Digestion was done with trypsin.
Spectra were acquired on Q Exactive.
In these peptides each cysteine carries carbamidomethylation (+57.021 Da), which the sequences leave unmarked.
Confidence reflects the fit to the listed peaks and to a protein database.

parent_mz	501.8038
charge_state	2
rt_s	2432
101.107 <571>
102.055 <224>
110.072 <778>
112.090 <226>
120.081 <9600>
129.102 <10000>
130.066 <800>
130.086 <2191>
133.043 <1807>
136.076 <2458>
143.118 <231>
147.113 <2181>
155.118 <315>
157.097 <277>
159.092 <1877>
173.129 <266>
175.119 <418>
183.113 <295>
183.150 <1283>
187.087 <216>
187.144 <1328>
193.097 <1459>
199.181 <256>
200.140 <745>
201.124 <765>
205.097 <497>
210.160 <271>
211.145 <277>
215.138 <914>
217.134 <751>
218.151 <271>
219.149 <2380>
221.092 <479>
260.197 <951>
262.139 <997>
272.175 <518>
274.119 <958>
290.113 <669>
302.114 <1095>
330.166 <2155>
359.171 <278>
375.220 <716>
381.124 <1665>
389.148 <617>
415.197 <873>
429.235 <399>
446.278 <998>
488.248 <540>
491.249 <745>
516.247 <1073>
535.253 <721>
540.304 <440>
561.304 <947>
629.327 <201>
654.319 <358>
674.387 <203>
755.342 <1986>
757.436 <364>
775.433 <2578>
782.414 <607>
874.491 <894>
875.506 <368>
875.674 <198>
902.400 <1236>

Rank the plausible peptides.
- KVTIDWLK (confident, 99%)

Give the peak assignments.
101.107 (a1), 129.102 (y1-H2O), 130.086 (y1-NH3), 147.113 (y1), 159.092 (imm(W)), 210.160 (b2-H2O), 211.145 (b2-NH3), 260.197 (y2), 330.166 (internal TID), 415.197 (internal IDW), 429.235 (internal VTID), 446.278 (y3), 516.247 (internal TIDW), 540.304 (b5-NH3), 561.304 (y4), 674.387 (y5), 775.433 (y6)

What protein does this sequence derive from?
8-amino-7-ketopelargonate synthase (TPE_1885, S6A8S9, Treponema pedis), residues 250 to 257.

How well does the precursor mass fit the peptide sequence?
The error is +2.1 ppm relative to the theoretical m/z of 501.8028.

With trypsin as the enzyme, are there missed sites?
1: after K1.